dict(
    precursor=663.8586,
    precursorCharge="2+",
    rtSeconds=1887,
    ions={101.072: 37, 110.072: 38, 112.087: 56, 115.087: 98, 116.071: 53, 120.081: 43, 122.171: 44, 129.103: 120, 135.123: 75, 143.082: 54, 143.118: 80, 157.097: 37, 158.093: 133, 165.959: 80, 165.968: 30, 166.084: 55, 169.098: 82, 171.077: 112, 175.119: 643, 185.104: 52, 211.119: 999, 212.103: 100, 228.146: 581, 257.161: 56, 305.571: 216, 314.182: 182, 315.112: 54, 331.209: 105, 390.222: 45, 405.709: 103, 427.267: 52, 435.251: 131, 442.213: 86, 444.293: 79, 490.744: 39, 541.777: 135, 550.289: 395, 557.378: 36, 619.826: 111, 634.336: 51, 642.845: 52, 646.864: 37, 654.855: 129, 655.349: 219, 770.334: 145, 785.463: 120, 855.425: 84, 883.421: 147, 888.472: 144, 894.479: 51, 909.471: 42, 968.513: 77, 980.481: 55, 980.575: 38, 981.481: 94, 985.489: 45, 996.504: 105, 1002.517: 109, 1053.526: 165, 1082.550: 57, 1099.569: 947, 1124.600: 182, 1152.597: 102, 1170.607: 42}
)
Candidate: ARPNCGGNLLGVR
Match probability: 99%
Modifications: none | Precursor mass error: +3.0 ppm | Explained intensity: 78% | Backbone bonds with an ion: 9 of 12 | Taxon: Mus musculus | Observed mass: 1325.703 Da | Residues the ladder does not order: A1-R2, G6-N8
Fragment matches:
* 211.119 = b2-NH3
* 1099.569 = y11
* 175.119 = y1
* 228.146 = b2
* 550.289 = y11^2+
* 655.349 = p-NH3^2+
* 314.182 = y3-NH3
* 1124.600 = a12
* 1053.526 = b11
* 883.421 = b9
* 770.334 = b8
* 888.472 = y9
* 541.777 = y11-NH3^2+
* 158.093 = y1-NH3
* 654.855 = p-H2O^2+
* 129.103 = internal GV-CO
* 785.463 = y8
* 619.826 = y12-NH3^2+
* 1002.517 = y10
* 996.504 = b10
* 331.209 = y3
* 1152.597 = b12
* 212.103 = internal PN
* 442.213 = b9^2+
* 855.425 = a9
* 444.293 = y4
* 968.513 = a10
* 1082.550 = y11-NH3
* 257.161 = y2-NH3
* 112.087 = immonium R-NH3
* 315.112 = internal PNC
* 427.267 = y4-NH3
* 985.489 = y10-NH3
* 157.097 = internal GV
* 557.378 = y5

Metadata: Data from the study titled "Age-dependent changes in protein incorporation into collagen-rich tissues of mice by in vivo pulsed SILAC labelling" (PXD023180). In terms of species, the sample is from Mus musculus. Sample conditions: treatment: pulsed SILAC heavy lysine diet. Proteolytic enzyme: trypsin. MS/MS fragmentation: HCD.